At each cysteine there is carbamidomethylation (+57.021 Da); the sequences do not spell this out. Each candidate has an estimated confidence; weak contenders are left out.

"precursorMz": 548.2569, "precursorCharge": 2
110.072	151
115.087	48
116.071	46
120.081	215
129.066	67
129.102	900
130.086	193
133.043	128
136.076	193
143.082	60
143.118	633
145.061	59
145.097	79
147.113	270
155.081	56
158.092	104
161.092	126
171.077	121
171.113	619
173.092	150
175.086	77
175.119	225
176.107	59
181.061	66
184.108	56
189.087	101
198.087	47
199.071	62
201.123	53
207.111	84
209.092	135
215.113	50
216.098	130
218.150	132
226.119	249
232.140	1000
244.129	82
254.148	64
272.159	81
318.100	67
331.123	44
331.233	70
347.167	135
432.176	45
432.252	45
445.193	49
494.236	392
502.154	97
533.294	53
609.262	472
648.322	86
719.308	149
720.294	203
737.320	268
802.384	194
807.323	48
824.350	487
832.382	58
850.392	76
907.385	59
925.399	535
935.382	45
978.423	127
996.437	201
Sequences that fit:
- VATSQDFDGR, probability 99%
Mods: none; Formula: C45H70N14O18; Cleavages seen: 9 of 9; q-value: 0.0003; Observed mass: 1094.499 Da
Identified fragments:
- 120.081: immonium F
- 143.118: a2
- 145.097: AT-CO internal
- 155.081: AT-H2O internal
- 158.092: y1-NH3
- 161.092: TS-CO internal
- 171.077: TS-H2O internal
- 171.113: b2
- 173.092: AT internal
- 175.119: y1
- 189.087: TS internal
- 198.087: SQ-H2O internal
- 215.113: y2-NH3
- 216.098: SQ internal
- 232.140: y2
- 254.148: b3-H2O
- 272.159: b3
- 331.123: SQD internal
- 347.167: y3
- 432.176: TSQD internal
- 494.236: y4
- 609.262: y5
- 719.308: y6-H2O
- 720.294: y6-NH3
- 737.320: y6
- 807.323: y7-NH3
- 824.350: y7
- 907.385: y8-H2O
- 925.399: y8
- 978.423: y9-H2O
- 996.437: y9

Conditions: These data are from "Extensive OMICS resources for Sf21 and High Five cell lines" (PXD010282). Organisms in this study: Spodoptera frugiperda and Trichoplusia ni. The sample: strain: Sf21; material: cells; extract: tryptic peptides, high pH reversed-phase prefractionated; method: MaxQuant Andromeda peak list, HCD FTMS. Digestion of the proteins employed trypsin. Note that fragments of known charge are reported as if singly charged.